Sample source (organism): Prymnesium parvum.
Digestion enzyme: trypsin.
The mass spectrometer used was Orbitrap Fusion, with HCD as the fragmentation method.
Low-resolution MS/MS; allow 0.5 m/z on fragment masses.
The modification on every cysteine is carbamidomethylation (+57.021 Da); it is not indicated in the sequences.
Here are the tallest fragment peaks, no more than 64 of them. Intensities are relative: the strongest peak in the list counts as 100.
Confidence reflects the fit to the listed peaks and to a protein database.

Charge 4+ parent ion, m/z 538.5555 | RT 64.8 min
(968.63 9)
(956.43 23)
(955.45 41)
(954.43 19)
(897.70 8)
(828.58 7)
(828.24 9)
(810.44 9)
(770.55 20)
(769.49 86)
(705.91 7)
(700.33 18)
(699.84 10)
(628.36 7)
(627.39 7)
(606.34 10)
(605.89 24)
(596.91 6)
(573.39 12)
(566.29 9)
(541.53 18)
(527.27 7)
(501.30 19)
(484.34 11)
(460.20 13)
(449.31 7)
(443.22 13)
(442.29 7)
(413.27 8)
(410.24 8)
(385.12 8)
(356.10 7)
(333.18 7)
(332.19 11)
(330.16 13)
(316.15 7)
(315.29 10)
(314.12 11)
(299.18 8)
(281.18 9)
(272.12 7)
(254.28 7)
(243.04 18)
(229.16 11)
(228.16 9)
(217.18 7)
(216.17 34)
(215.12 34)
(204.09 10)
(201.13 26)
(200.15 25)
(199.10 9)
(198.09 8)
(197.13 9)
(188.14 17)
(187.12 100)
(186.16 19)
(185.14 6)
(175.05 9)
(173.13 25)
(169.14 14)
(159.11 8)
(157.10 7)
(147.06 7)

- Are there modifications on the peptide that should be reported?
  None to report.

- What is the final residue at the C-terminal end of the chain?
  Lysine, i.e. K.

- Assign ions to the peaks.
  y1 = 147.06, y2 = 204.09, y3 = 332.19, y4 = 460.20, y5 = 573.39, y7 = 769.49, y8 = 897.70, y8^2 = 449.31, y9 = 968.63, y10^2 = 541.53, y11^2 = 605.89, y13^2 = 705.91, b2 = 186.16, b3 = 299.18, b4 = 413.27, b5 = 484.34, b8 = 828.58, y2-NH3 = 187.12, y4-NH3 = 443.22, y11-H2O^2 = 596.91, b2-NH3 = 169.14, b3-H2O = 281.18, b8-H2O = 810.44

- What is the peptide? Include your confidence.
  GKLNAQESIELAKPVIQQGK [very strong, 99%]

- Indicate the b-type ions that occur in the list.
  b2, b3, b4, b5 and b8.

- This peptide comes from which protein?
  Clathrin heavy chain linker core motif domain-containing protein (AB1Y20_005213, A0AB34J3M4), residues 431 to 450.